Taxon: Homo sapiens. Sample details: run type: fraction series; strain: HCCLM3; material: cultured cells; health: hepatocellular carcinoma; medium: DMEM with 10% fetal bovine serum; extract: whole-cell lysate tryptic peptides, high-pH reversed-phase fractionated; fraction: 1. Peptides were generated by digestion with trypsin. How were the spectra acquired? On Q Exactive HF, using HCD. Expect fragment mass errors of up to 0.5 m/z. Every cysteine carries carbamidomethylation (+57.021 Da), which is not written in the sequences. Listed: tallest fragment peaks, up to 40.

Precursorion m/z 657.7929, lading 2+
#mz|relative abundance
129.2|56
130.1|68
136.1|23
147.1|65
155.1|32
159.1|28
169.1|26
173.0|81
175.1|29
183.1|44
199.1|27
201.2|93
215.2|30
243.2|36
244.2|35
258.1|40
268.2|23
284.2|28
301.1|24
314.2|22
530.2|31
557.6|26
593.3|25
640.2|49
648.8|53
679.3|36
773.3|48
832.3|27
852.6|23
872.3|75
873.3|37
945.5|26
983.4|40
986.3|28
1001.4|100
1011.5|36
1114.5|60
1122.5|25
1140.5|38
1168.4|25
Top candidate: EALEVDWSSEK, carrying a sodium ion in place of a proton (+21.982 Da) at an undetermined site - strong
Taxon: Homo sapiens
Neutral mass: 1313.571 Da
Peak assignments:
- 129.2: y_1-H2O
- 147.1: y_1
- 159.1: Imm-W
- 173.0: a_2
- 183.1: b_2-H2O
- 201.2: b_2
- 314.2: b_3
- 557.6: y_9++
- 593.3: y_10++
- 648.8: parent-H2O++
- 679.3: b_6
- 773.3: y_6
- 872.3: y_7
- 873.3: y_7 iso1
- 1001.4: y_8
- 1114.5: y_9
- 1168.4: b_10